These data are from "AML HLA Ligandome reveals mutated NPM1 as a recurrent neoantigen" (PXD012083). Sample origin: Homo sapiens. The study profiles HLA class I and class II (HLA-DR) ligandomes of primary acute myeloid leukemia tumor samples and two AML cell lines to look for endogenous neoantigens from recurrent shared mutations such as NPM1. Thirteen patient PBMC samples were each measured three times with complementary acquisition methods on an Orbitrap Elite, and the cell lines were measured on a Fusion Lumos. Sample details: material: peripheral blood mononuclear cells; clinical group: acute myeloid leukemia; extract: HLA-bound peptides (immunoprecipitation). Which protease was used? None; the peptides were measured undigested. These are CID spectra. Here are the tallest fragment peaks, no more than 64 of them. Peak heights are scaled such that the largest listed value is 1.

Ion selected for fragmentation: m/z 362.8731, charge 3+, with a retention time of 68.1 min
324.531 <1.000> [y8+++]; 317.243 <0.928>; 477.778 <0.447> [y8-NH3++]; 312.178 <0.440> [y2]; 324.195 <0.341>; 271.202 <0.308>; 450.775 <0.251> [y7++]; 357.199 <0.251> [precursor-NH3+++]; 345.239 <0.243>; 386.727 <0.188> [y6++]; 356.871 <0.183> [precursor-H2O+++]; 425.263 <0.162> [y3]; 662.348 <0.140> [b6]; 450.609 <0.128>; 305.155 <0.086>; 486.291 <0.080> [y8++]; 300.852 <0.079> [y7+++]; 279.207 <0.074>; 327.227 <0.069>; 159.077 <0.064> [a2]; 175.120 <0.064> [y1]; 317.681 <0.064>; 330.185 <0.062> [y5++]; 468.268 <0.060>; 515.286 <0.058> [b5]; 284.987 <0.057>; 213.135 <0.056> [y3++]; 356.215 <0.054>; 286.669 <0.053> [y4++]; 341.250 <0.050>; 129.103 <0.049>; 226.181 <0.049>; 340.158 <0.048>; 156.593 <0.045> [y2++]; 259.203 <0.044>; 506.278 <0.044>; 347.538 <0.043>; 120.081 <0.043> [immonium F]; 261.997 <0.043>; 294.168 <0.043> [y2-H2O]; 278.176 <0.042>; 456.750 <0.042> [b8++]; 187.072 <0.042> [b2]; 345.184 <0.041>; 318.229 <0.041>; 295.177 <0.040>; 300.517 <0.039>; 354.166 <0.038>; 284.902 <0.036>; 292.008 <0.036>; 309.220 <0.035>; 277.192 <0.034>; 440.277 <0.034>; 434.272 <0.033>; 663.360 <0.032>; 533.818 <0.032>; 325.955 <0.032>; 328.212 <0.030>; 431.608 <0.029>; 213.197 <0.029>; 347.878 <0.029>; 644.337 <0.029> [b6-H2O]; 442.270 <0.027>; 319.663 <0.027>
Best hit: DAKLSFIHR
Certainty: 99%
Other candidates: none found
Formula: C49H79N15O13 | Theoretical neutral mass: 1085.5982 Da | Explained intensity: 52% | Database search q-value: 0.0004 | From protein: Low-density lipoprotein receptor-related protein 5 (LRP5, O75197) | Residues: 213-221 | Observed mass: 1085.597 Da